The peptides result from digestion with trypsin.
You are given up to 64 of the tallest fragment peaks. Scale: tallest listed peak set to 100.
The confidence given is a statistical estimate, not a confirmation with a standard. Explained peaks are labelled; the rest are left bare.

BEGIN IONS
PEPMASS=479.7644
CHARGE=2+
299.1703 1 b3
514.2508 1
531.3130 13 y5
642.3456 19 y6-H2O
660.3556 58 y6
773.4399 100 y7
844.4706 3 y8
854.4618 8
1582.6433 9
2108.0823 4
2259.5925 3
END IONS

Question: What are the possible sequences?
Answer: NAIEGVEVK 99%

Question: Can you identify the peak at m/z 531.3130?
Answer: The m/z 531.3130 peak is y5, meaning the last 5 residues (GVEVK), charge 1+.

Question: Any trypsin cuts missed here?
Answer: None were missed.